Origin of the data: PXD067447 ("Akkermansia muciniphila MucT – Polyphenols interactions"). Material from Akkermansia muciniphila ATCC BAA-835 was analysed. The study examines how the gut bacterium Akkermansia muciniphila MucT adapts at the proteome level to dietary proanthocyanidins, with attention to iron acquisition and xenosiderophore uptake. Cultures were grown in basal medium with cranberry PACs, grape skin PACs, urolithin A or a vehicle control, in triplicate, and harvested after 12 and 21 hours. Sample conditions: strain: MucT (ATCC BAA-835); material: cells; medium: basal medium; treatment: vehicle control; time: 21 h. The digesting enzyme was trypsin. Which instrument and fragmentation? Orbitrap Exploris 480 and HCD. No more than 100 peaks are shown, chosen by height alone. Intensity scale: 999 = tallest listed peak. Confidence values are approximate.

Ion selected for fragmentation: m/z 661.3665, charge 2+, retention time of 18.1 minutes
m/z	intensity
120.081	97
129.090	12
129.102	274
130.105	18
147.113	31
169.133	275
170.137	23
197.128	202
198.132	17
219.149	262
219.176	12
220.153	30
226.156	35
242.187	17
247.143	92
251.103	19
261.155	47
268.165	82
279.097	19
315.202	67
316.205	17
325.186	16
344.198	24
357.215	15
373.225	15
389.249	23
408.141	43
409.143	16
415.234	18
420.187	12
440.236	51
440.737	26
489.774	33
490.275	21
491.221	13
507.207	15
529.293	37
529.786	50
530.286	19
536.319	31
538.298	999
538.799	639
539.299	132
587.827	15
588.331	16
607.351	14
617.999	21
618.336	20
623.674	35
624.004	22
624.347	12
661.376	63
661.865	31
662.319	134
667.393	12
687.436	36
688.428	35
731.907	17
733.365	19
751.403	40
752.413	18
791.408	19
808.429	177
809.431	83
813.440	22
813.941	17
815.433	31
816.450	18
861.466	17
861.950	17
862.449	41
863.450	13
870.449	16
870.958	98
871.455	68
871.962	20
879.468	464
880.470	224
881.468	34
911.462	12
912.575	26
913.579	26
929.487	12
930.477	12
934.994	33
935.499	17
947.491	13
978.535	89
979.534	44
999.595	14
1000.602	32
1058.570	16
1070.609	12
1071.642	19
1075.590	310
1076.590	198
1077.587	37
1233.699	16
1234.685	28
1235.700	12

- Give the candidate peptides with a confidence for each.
  FVPVAGGSAFKNK [very strong]

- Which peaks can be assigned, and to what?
  imm. F 120.081 | y1-H2O 129.102 | y1-H2O isotope 130.105 | y1 147.113 | internal VP-CO 169.133 | internal VP-CO isotope 170.137 | internal VP 197.128 | internal VP isotope 198.132 | a2 219.149 | a2 isotope 220.153 | b2 247.143 | y2 261.155 | internal PVA 268.165 | internal PVAG 325.186 | b3 344.198 | y3 389.249 | y9^2+ 440.236 | y9^2+ isotope 440.737 | y10^2+ 489.774 | y10^2+ isotope 490.275 | y11-H2O^2+ 529.293 | y11-NH3^2+ 529.786 | y11-NH3^2+ isotope 530.286 | y4 536.319 | y11^2+ 538.298 | y11^2+ isotope 538.799 | y11^2+ 2nd isotope 539.299 | y12^2+ 587.827 | y12^2+ isotope 588.331 | y5 607.351 | y7 751.403 | y8-NH3 791.408 | y8 808.429 | y8 isotope 809.431 | y9-H2O 861.466 | y9-NH3 862.449 | y9-NH3 isotope 863.450 | y9 879.468 | y9 isotope 880.470 | y9 2nd isotope 881.468 | y10 978.535 | y10 isotope 979.534 | y11-NH3 1058.570 | y11 1075.590 | y11 isotope 1076.590 | y11 2nd isotope 1077.587
Probable second peptide in the scan: IKDYEVYASPKPFKPAK, charge 3, m/z 661.03; its peaks: b2 242.187 | y3 315.202 | b3 357.215 | y9 999.595 | y11 1233.699